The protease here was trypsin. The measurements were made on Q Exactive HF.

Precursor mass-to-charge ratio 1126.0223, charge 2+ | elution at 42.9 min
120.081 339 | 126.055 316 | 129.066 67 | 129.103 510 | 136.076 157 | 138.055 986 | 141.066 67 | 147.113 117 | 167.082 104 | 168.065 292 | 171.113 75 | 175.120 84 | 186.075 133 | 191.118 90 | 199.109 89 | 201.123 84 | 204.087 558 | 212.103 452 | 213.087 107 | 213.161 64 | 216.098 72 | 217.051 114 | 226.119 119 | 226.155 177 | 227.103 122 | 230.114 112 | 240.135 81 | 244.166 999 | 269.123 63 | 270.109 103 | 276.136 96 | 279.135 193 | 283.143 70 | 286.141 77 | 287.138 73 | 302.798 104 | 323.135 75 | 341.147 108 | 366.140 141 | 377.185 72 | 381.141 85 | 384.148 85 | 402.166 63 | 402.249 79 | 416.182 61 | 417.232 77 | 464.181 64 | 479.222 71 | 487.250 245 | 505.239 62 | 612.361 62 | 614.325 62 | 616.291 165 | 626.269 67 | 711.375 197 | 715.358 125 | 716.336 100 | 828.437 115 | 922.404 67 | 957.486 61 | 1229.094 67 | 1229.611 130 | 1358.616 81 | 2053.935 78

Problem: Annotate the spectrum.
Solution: 147.113 -> y1, 244.166 -> y2, 487.250 -> y5, 616.291 -> y6, 715.358 -> y7, 828.437 -> y8, 957.486 -> y9, 1229.611 -> y13, 230.114 -> b3, 377.185 -> b4, 505.239 -> b5, 129.103 -> y1-H2O, 226.155 -> y2-H2O, 141.066 -> b2-H2O, 212.103 -> b3-H2O, 216.098 -> GSA internal, 286.141 -> VEG internal, 341.147 -> GADP internal, 120.081 -> immonium F

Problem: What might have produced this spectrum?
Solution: GTAFQGTETEGGSAEIVEGADPK
Conf.: confident